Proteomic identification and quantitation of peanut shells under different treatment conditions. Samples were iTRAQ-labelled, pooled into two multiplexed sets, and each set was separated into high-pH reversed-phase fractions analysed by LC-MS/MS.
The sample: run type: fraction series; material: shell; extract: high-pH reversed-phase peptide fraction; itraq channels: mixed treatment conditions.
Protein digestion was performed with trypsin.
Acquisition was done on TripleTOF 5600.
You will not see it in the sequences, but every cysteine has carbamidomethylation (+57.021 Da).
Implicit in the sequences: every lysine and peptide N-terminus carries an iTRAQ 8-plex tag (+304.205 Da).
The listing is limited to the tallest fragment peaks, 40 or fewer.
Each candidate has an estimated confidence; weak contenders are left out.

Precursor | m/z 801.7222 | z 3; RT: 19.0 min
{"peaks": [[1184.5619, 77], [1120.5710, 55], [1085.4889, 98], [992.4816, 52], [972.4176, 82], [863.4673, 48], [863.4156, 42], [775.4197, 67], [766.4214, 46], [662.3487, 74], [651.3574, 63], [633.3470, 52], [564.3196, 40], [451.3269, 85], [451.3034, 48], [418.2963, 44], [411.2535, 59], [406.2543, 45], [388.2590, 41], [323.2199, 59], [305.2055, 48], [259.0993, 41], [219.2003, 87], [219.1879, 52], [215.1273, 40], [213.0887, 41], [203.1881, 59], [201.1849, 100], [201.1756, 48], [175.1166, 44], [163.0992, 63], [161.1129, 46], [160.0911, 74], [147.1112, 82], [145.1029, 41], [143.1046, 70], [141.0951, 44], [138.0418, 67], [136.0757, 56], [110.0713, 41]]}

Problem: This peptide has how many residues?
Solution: The peptide has 19 residues.

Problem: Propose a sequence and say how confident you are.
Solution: {"TASSPDEQVVIGEEMDHVR": 0.99}

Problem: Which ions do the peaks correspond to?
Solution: y9 (1085.4889), y8 (972.4176), y10 (1184.5619), b4 (651.3574), y3 (411.2535), b7 (992.4816), b4-18 (633.3470), b1 (406.2543), y1 (175.1166), H immonium (110.0713), b3 (564.3196)

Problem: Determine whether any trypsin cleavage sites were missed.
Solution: No missed sites.

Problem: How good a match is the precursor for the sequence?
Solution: The calculated m/z comes out at 801.7303, for an error of -10.1 ppm.